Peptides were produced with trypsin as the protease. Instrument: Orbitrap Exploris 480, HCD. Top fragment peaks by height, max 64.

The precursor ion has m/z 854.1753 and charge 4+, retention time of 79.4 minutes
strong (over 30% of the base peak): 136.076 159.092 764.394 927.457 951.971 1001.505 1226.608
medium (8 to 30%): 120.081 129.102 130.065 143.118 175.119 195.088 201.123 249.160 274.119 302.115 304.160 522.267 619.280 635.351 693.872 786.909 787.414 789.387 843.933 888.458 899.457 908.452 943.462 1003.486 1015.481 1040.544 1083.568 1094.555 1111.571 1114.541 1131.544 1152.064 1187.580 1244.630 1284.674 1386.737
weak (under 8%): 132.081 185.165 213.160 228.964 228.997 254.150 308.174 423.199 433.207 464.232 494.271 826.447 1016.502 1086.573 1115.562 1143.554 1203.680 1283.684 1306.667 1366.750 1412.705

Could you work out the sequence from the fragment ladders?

For the precursor at m/z 854.1753 in charge state 4+, the neutral mass is 3412.672 Da.

Beginning at water plus a proton (19.018), read the y ions from the C-terminus:
y1 175.119: +156.101 = R
y2 304.160: +129.041 = E
y3 433.207: +129.047 = E
y4 619.280: +186.073 = W
y6 789.387: +170.107 = maybe A + V, or G + L/I; order not shown
y7 888.458: +99.071 = V
y8 1003.486: +115.028 = D
y9 1131.544: +128.058 = Q
y10 1244.630: +113.086 = L/I
y11 1386.737: +142.107 = K(+14.02)
Last y ion to MH+: 2026.94 = a gap, left open

b-ion series, N-terminus onward, starting at 1.007 (a proton):
b2 195.088: +194.081 = maybe G + H; order not shown
b3 308.174: +113.086 = L/I
b4 423.199: +115.025 = D
b5 522.267: +99.068 = V
b6 635.351: +113.084 = L/I
b7 764.394: +129.043 = E
b8 927.457: +163.063 = Y
b9 1040.544: +113.087 = L/I
b10 1111.571: +71.027 = A
b11 1226.608: +115.037 = D

From b 1226.608, y 1386.737 and the neutral mass: 801.34 = a gap, left open

Reading, N- to C-terminus: [194.081 Da]LDVLEYLAD[801.34 Da]K[+14.0157]LQDV[170.107 Da]WEER (unresolved stretches are given as masses). Each L may be isoleucine.

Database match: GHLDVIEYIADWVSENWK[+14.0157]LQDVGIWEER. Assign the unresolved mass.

GH weighs 194.080, for the gap of 194.081.
WVSENW weighs 801.345, for the gap of 801.34.
GI weighs 170.106, for the gap of 170.107.
Its calculated mass is 3412.673 Da, and the precursor gives 3412.672.

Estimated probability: 90%
Interpreted peaks: 136.076 -> immonium Y | 159.092 -> immonium W | 175.119 -> y(1) | 185.165 -> internal VI-CO | 195.088 -> b(2) | 213.160 -> internal VI | 274.119 -> internal DW-CO | 302.115 -> internal DW | 304.160 -> y(2) | 308.174 -> b(3) | 423.199 -> b(4) | 433.207 -> y(3) | 464.232 -> b(8)²⁺ | 494.271 -> a(5) | 522.267 -> b(5) | 619.280 -> y(4) | 635.351 -> b(6) | 693.872 -> y(11)²⁺ | 764.394 -> b(7) | 786.909 -> y(12)²⁺ | 787.414 -> y(12)²⁺ iso1 | 789.387 -> y(6) | 843.933 -> y(13)²⁺ | 888.458 -> y(7) | 899.457 -> y(14)-H2O²⁺ | 908.452 -> y(14)²⁺ | 927.457 -> b(8) | 943.462 -> y(15)-NH3²⁺ | 951.971 -> y(15)²⁺ | 1001.505 -> y(16)²⁺ | 1003.486 -> y(8) | 1040.544 -> b(9) | 1094.555 -> y(17)²⁺ | 1111.571 -> b(10) | 1131.544 -> y(9) | 1143.554 -> y(18)-NH3²⁺ | 1152.064 -> y(18)²⁺ | 1187.580 -> y(19)²⁺ | 1226.608 -> b(11) | 1244.630 -> y(10) | 1386.737 -> y(11)